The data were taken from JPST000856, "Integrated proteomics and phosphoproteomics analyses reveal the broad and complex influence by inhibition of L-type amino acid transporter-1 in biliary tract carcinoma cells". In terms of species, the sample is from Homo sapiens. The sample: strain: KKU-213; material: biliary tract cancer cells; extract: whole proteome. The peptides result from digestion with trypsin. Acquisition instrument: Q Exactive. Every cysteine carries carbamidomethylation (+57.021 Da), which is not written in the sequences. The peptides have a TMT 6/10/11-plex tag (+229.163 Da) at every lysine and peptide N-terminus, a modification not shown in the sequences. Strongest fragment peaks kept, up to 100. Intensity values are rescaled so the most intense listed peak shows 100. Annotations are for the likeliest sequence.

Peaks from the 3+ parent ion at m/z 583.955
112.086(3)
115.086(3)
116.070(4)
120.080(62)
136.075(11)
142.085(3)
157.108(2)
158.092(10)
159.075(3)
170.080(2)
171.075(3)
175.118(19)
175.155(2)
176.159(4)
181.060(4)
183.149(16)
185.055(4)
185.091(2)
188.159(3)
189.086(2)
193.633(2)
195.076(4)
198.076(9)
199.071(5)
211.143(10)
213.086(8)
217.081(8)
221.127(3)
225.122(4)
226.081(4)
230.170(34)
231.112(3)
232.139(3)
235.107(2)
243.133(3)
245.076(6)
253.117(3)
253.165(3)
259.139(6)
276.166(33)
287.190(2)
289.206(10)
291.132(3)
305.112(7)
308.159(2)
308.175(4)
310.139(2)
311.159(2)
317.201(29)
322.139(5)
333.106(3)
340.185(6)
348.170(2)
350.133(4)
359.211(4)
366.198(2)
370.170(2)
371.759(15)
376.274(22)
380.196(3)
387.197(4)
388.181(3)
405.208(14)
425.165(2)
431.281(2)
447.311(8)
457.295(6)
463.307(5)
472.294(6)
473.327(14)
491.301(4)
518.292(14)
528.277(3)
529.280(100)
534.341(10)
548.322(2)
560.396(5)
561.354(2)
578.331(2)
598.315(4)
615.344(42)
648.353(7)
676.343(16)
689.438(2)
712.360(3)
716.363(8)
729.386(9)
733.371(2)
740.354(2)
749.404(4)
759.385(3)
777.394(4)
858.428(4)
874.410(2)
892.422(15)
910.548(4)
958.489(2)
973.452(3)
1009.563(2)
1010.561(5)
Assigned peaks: 529.280 -> b3; 120.080 -> immonium F; 615.344 -> y5; 230.170 -> cleaved tag; 276.166 -> y2; 317.201 -> b1; 175.118 -> y1; 676.343 -> b4; 183.149 -> int PL-CO; 892.422 -> b6; 405.208 -> y3; 518.292 -> y4; 158.092 -> y1-NH3; 289.206 -> a1; 211.143 -> int PL; 729.386 -> y6; 217.081 -> int TN[Deamidated]; 213.086 -> int PD; 648.353 -> a4; 259.139 -> y2-NH3; 245.076 -> int N[Deamidated]E; 340.185 -> int PLE; 199.071 -> int TN[Deamidated]-H2O; 777.394 -> b5; 308.175 -> y5^2; 387.197 -> y3-H2O; 225.122 -> int LE-H2O; 858.428 -> y7; 598.315 -> y5-NH3; 749.404 -> a5; 112.086 -> immonium R-NH3; 243.133 -> int LE; 712.360 -> y6-NH3; 759.385 -> b5-H2O; 973.452 -> y8; 388.181 -> y3-NH3; 185.091 -> int PD-CO; 189.086 -> int TN[Deamidated]-CO; 874.410 -> b6-H2O; 157.108 -> y1-H2O
Assignment: SPDFTN[Deamidated]ENPLETR
Confidence: near certain
Calculated mass: 1748.8420 Da | Matched intensity: 67% | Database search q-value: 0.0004 | Protein: Sodium/potassium-transporting ATPase subunit alpha-1 (ATP1A1, P05023)